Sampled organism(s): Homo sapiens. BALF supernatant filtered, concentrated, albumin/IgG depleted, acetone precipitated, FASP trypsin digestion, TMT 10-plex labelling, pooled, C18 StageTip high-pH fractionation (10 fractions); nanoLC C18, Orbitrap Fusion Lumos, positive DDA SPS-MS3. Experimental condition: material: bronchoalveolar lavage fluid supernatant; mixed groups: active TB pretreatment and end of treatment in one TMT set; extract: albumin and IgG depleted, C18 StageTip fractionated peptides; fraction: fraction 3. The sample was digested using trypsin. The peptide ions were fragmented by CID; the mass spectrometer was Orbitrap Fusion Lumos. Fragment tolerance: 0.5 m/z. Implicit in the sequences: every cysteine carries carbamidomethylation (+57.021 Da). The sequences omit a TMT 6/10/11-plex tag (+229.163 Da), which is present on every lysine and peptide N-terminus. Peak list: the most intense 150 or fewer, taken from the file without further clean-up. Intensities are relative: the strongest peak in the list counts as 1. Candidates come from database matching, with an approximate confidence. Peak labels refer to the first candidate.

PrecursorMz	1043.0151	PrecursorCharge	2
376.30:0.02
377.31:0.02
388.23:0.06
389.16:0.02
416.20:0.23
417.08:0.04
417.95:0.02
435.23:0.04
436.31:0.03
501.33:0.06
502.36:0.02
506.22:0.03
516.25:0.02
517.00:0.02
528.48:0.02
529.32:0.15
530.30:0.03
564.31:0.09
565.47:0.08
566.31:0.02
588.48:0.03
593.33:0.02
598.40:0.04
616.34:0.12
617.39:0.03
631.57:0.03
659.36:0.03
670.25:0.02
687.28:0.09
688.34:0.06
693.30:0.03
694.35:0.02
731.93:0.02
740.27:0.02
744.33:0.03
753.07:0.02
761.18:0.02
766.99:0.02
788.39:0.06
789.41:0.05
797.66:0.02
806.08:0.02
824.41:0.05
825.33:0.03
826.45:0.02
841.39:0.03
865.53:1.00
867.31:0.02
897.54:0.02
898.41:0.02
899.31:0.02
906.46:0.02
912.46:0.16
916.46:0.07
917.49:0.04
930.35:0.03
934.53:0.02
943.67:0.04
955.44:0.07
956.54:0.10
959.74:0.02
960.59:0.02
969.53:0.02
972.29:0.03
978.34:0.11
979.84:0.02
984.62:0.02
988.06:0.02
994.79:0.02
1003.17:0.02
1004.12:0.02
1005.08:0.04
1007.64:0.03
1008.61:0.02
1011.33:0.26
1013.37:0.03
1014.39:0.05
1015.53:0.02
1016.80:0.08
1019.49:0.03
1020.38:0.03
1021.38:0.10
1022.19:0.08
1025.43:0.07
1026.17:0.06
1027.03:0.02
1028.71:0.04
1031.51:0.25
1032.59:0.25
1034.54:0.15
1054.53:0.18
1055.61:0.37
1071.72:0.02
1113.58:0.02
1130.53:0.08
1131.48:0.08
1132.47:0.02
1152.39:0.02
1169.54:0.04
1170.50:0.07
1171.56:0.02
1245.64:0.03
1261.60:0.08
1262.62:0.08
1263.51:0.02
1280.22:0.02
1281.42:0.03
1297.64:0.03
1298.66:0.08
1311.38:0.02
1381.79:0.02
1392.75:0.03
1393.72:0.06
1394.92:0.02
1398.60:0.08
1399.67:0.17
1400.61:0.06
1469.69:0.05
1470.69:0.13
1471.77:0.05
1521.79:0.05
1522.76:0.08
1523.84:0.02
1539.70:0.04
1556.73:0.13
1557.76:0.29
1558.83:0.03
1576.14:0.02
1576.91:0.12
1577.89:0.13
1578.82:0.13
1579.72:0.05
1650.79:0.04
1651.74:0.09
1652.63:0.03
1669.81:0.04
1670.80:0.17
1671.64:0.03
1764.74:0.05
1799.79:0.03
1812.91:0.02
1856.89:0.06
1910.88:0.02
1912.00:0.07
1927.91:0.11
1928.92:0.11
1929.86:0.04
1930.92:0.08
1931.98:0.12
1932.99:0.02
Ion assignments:
  388.23 a2
  416.20 b2
  417.08 b2 isotope
  435.23 y3
  501.33 a3
  529.32 b3
  530.30 b3 isotope
  564.31 y4
  598.40 b4-H2O
  616.34 b4
  617.39 b4 isotope
  659.36 a5
  687.28 b5
  693.30 y5
  788.39 b6
  824.41 y6
  825.33 y6 isotope
  898.41 b7-H2O
  916.46 b7
  917.49 b7 isotope
  955.44 y7
  1014.39 b8-NH3
  1015.53 b8-NH3 isotope
  1031.51 b8
  1054.53 y8
  1130.53 b9
  1169.54 y9
  1261.60 b10
  1297.64 y10
  1392.75 b11
  1398.60 y11
  1469.69 y12
  1521.79 b12
  1539.70 y13-NH3
  1556.73 y13
  1650.79 b13
  1651.74 y14-H2O
  1652.63 y14-H2O isotope
  1669.81 y14
  1910.88 b15
Best candidate: GEISATQDVMMEEIFR
Match probability: 99%
Close rivals: none close
Modifications: only the fixed ones
Precursor error: +1.7 ppm
Share of listed intensity explained: 28%
Backbone bonds with an ion: 13 of 15
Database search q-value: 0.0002
From protein: Bleomycin hydrolase (BLMH, Q13867)
Location: 203-218
Organism: Homo sapiens